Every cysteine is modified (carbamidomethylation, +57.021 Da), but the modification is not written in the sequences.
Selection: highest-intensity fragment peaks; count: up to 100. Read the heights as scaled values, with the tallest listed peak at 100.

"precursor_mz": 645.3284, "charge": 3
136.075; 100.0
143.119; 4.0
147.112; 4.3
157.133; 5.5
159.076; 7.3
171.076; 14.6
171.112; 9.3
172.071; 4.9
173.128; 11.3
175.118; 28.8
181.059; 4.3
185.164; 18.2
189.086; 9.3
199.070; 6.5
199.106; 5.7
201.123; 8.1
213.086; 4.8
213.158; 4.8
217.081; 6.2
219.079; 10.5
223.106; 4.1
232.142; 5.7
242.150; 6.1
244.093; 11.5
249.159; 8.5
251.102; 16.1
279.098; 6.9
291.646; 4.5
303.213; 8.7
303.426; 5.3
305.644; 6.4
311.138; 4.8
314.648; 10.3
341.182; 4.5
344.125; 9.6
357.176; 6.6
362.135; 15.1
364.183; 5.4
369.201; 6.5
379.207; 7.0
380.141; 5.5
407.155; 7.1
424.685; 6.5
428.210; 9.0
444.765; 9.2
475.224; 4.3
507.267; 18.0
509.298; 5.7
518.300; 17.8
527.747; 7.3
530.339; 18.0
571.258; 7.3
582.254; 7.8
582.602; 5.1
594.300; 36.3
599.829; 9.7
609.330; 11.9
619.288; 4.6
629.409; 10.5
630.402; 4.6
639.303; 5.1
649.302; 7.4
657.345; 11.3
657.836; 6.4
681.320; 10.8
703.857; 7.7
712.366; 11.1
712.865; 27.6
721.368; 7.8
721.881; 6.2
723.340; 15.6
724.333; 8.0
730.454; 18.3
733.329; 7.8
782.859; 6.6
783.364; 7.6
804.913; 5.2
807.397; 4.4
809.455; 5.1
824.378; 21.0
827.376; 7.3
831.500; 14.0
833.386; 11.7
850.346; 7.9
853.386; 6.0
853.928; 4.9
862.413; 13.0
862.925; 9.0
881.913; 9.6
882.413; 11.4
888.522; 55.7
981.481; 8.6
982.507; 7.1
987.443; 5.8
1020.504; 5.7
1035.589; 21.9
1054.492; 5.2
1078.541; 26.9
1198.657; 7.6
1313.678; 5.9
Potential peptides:
  ESYLQDYFGTTVNIKR, 99%
Modified residues: none
Molecular formula: C87H132N22O28
Precursor error: +2.7 ppm
Bond coverage: 13 of 15
Protein: Site-specific DNA-binding protein (BATR1942_18560, A0ABN3ZFH8)
Protein's organism: Bacillus atrophaeus
Observed mass: 1932.963 Da
Residues the ladder does not order: E1-S2, N13-I14
Fragment matches: immonium Y (136.075) | y8 (888.522) | y1 (175.118) | y12-NH3(2+) (712.865) | y9 (1035.589) | y6 (730.454) | y4 (530.339) | y9(2+) (518.300) | int. SY (251.102) | b3-H2O (362.135) | y7 (831.500) | int. QD (244.093) | int. TV-CO (173.128) | y11(2+) (657.345) | y12-H2O(2+) (712.366) | y5 (629.409) | y10(2+) (599.829) | a2 (189.086) | y8(2+) (444.765) | y2 (303.213) | int. TV (201.123) | y12(2+) (721.368) | y10 (1198.657) | int. GT (159.076) | int. QDY (407.155) | int. DY (279.098) | int. LQD (357.176) | b2-H2O (199.070) | b2 (217.081) | int. LQ (242.150) | y11 (1313.678) | y9-H2O(2+) (509.298) | b3 (380.141) | int. SYL (364.183) | int. YF (311.138) | int. SY-CO (223.106)

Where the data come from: Sampled organism(s): Bacillus atrophaeus ATCC 9372. Sample details: strain: ATCC 9372; material: spores; extract: SDS-PAGE single band, trypsin digest. The sample was digested using trypsin. The mass spectrometer used for acquisition was Q Exactive HF.